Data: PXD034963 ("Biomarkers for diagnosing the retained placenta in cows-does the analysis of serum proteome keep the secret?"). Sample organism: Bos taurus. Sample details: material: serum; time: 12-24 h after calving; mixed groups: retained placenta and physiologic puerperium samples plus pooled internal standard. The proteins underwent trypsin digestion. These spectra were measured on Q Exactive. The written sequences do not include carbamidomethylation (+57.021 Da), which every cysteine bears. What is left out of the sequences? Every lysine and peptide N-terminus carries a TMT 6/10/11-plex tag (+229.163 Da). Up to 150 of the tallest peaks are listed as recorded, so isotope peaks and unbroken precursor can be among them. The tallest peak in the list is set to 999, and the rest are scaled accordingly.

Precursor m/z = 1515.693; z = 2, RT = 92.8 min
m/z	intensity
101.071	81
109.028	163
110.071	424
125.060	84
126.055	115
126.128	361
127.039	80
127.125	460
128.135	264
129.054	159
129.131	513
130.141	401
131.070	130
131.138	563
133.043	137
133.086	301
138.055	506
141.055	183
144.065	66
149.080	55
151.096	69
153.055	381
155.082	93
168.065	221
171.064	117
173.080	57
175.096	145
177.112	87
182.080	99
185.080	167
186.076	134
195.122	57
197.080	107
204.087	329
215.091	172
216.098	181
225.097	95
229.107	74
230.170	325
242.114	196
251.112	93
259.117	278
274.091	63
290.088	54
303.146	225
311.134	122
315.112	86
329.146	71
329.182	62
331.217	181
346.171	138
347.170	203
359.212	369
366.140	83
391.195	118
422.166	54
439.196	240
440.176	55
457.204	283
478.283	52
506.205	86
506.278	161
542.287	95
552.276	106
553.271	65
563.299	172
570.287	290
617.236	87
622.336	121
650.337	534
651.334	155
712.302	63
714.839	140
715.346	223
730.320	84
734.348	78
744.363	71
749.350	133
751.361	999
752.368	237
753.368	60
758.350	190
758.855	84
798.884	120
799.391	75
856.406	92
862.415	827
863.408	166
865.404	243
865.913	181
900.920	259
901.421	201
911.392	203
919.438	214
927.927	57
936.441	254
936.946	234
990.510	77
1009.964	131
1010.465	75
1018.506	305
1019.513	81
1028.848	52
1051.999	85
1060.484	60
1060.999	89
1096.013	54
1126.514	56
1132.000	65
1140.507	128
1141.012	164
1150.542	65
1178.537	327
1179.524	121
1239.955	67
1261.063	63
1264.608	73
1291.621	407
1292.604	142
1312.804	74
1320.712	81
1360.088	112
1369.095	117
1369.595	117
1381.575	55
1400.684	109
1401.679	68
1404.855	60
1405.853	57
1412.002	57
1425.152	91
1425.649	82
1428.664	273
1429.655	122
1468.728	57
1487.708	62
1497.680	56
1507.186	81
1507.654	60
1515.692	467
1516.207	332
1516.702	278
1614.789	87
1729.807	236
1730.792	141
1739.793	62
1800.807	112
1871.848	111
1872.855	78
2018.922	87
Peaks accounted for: 182.080 (y1 +Y); 751.361 (y7); 911.392 (y8 +C); 1739.793 (y16); 359.212 (b1 +E); 506.278 (b2 +F); 563.299 (b3 +G); 650.337 (b4 +S); 862.415 (b6 +PD); 919.438 (b7 +G); 1018.506 (b8 +V); 1178.537 (b9 +C); 1291.621 (b10 +L); 1428.664 (b11 +H); 1614.789 (b13 +SV); 1729.807 (b14 +D); 865.404 (b14(2+)); 1800.807 (b15 +A); 900.920 (b15(2+)); 1871.848 (b16 +A); 936.441 (b16(2+)); 2018.922 (b17 +F); 1009.964 (b17(2+)); 1060.484 (b18(2+) +T); 1140.507 (b19(2+) +C); 1261.063 (b22(2+) +PGS); 1425.152 (b25(2+) +SQL); 734.348 (y7-17); 1497.680 (b12-18); 798.884 (b13-18(2+)); 856.406 (b14-18(2+)); 1360.088 (b24-17(2+)); 331.217 (a1); 478.283 (a2); 622.336 (a4); 990.510 (a8); 1150.542 (a9); 1400.684 (a11); 1507.186 (precursor-17(2+)); 1515.692 (precursor(2+)); 155.082 (internal-PG); 216.098 (internal-SQ); 225.097 (internal-HS); 242.114 (internal-GSP); 315.112 (internal-CPG); 329.146 (internal-PGSS); 329.182 (internal-SQL); 391.195 (internal-AAFT); 439.196 (internal-HSVD); 457.204 (internal-PGSSQ); 506.205 (internal-FTCP); 570.287 (internal-PGSSQL); 101.071 (Imm-Q); 110.071 (Imm-H); 133.043 (Imm-C(cam)); 230.170 (cleaved tag); 126.128 (reporter); 127.125 (reporter); 128.135 (reporter); 129.131 (reporter); 130.141 (reporter); 131.138 (reporter); 651.334 (b4 isotope); 752.368 (y7 isotope); 753.368 (y7 2nd isotope); 799.391 (b13-18(2+) isotope); 865.913 (b14(2+) isotope); 901.421 (b15(2+) isotope); 936.946 (b16(2+) isotope); 1010.465 (b17(2+) isotope); 1019.513 (b8 isotope); 1141.012 (b19(2+) isotope); 1401.679 (a11 isotope); 1425.649 (b25(2+) isotope); 1429.655 (b11 isotope); 1872.855 (b16 isotope)
Rank 1: EFGSPDGVCLHSVDAAFTCPGSSQLY - high, 99%
Molecular formula: C129[13C]4H197N32[15N]O44S2 | Explained intensity: 63% | Bonds covered: 19 of 25 | Organism: Bos taurus | Precursor neutral mass: 3029.371 Da | Stretches of unproven order: P5-D6, S12-V13, P20-S22, S23-L25